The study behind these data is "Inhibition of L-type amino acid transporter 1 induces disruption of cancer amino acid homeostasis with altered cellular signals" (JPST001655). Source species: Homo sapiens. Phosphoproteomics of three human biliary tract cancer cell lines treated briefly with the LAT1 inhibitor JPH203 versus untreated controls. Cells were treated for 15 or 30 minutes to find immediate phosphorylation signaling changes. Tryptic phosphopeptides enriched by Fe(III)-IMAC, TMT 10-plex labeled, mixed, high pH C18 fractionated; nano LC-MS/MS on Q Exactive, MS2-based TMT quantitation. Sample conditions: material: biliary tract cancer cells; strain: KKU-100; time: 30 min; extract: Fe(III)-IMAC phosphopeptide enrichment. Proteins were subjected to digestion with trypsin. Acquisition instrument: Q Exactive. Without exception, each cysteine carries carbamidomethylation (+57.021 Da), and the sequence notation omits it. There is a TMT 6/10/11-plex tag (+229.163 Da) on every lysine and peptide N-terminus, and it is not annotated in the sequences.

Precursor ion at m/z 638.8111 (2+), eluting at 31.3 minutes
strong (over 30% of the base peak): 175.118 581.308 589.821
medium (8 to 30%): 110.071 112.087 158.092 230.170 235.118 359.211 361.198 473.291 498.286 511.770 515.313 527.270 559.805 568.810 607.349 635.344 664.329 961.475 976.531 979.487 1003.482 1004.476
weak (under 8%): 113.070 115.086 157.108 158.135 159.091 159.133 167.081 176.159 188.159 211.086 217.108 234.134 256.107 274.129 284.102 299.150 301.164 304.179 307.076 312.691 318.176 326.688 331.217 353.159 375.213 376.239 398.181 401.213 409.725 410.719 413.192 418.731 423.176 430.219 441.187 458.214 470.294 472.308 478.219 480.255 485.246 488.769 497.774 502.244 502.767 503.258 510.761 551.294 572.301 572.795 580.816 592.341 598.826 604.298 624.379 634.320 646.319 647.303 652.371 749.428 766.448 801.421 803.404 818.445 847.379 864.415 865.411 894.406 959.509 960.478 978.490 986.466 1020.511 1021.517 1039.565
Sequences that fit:
1) ERHPS[+79.9663]WR 99%
Modified residues: phosphorylation on S5; Intensity explained: 42%; Bonds covered: 6 of 6; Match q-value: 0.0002; Protein: Eukaryotic translation initiation factor 4B (EIF4B, P23588); Protein positions: 402-408; Taxon: Homo sapiens; Neutral mass: 1275.608 Da; Order not shown by the fragments: none
Identified fragments: {"y1": 175.118, "y2": 361.198, "b1": 359.211, "b2": 515.313, "b3": 652.371, "b4": 749.428, "b4^2+": 375.213, "y1-18": 157.108, "y1-17": 158.092, "y3-98": 430.219, "y4-98": 527.270, "y5-98": 664.329, "y6-98^2+": 410.719, "b2-17": 498.286, "b3-17": 635.344, "b5-98": 818.445, "b5-98^2+": 409.725, "b6-98^2+": 502.767, "a1": 331.217, "a3": 624.379, "p-98^2+": 589.821, "immonium H": 110.071, "immonium R-17": 112.087, "immonium W": 159.091, "cleaved tag": 230.170}